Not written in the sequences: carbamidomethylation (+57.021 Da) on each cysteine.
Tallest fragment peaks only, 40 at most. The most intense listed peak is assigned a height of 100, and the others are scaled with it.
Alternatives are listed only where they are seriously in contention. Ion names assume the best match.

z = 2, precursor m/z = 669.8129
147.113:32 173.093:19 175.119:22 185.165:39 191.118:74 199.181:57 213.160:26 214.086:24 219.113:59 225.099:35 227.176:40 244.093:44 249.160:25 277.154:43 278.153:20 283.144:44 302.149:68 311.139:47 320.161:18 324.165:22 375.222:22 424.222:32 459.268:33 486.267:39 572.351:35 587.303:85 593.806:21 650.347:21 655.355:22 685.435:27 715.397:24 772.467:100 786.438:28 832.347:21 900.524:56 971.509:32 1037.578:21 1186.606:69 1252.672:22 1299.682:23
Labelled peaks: 147.11 is y1, 185.17 is a2, 213.16 is b2, 278.15 is y2, 832.35 is y6
ID: VLFM[+15.9949]FYEDMK (very likely, 90%)
Modifications: oxidation on M4 | Backbone bonds with an ion: 4 of 9 | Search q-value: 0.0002 | Precursor neutral mass: 1337.611 Da | Stretches of unproven order: V1-L2, F3-M4, F5-D8
Further peaks fit a co-eluting peptide: ATFYLLIGSANAAKPDLDK (3+), giving 173.09 is b2, 320.16 is b3, 375.22 is y3, 587.30 is y5, 715.40 is y6, 786.44 is y7, 971.51 is y9, 1186.61 is y12, 1299.68 is y13

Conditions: Species of origin: Rattus norvegicus. Experimental condition: strain: Sprague-Dawley; material: liver; treatment: none (standard diet alone); dose: 0 mg/kg body weight; medium: standard diet; time: 12 weeks. Proteolysis was carried out with trypsin. How were the spectra acquired? On Q Exactive, using HCD.